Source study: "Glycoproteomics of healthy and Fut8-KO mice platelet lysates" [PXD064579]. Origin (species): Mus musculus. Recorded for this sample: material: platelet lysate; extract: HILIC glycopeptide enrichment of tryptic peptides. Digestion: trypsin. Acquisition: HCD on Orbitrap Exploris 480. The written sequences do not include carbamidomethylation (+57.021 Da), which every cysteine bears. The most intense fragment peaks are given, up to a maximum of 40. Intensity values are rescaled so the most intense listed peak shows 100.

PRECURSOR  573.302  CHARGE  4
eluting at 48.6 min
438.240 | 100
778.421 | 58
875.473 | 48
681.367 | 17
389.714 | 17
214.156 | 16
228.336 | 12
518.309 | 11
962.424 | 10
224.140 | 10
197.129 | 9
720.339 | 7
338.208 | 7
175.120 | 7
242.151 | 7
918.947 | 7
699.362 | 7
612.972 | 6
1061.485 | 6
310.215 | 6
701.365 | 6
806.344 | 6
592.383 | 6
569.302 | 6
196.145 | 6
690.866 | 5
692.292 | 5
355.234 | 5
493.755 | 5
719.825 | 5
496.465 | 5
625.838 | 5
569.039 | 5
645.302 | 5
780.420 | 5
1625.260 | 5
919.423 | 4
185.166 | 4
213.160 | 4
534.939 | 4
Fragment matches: 175.120: y1, 185.166: int IV-CO, 213.160: int IV, 214.156: a2, 224.140: b2-H2O, 242.151: b2, 338.208: b3-NH3, 355.234: b3, 389.714: y6(2+), 438.240: y7(2+), 493.755: y8-H2O(2+), 518.309: y4, 569.039: prec-NH3(4+), 592.383: b6-H2O, 612.972: y16(3+), 645.302: y11-H2O(2+), 681.367: y5, 699.362: b13-H2O(2+), 701.365: int PPYSQK, 719.825: y12(2+), 778.421: y6, 875.473: y7, 918.947: y16(2+)
Proposed peptide: QLIVGVNKMDSTEPPYSQKR
Est. probability: 90%
PTMs: none | Theoretical neutral mass: 2289.1787 Da | Share of listed intensity explained: 77% | Cleavages seen: 9 of 19 | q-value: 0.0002 | From protein: Elongation factor 1-alpha 1 (Eef1a1, P10126) | Position in protein: 147-166 | Precursor neutral mass: 2289.179 Da | Order taken from the database: Q1-L2, G5-K8, M9-E13, S17-K19